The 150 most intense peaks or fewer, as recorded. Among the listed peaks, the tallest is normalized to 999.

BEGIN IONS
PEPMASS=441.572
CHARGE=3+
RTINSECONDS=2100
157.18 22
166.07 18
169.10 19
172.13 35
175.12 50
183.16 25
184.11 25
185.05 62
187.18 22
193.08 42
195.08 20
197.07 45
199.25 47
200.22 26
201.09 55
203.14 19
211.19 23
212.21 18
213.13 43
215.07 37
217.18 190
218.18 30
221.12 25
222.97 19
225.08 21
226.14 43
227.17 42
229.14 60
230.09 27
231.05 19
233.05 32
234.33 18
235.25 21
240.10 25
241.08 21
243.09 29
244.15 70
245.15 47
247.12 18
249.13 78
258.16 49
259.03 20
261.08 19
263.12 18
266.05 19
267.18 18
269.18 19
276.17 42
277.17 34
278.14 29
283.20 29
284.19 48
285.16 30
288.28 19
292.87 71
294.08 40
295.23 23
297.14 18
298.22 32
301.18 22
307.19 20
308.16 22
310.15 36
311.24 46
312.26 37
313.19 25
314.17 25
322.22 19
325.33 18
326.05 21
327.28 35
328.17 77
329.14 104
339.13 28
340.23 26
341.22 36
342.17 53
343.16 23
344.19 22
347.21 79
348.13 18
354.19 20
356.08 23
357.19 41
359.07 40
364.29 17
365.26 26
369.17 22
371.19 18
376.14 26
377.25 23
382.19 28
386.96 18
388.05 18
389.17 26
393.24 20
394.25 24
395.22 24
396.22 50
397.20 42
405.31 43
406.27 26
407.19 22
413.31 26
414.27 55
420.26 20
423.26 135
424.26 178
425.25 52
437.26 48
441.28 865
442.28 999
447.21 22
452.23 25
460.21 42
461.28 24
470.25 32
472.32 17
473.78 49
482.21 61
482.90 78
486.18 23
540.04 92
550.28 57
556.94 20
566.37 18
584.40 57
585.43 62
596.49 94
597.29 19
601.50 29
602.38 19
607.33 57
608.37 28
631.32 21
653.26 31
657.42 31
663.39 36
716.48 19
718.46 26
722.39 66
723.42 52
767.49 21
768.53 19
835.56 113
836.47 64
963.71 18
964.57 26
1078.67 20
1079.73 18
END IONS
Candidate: MLDKLDFLAEK (99%)
Modified residues: none
Elemental formula: C60H99N13O18S
Intensity explained: 14%
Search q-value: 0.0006
Residues the ladder does not order: E10-K11
Peak annotations: a2 at 217.18, y2 at 276.17, b5^2 at 301.18, y3 at 347.21, y4 at 460.21, y8^2 at 482.21, y9^2 at 540.04, y10^2 at 596.49, b5 at 601.50, y5 at 607.33, y5 isotope at 608.37, b6 at 716.48, y6 at 722.39, y7 at 835.56, y7 isotope at 836.47, y8 at 963.71, y9 at 1078.67

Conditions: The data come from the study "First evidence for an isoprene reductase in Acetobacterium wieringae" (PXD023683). Recorded for this sample: organism: enrichment culture (Acetobacterium wieringae and Comamonas sp.); material: cells; medium: H2/bicarbonate minimal medium; treatment: no isoprene; time: 10 days. The protease here was trypsin. Instrument: Orbitrap Fusion Lumos, HCD. MS2 resolution: low (0.5 m/z tolerance).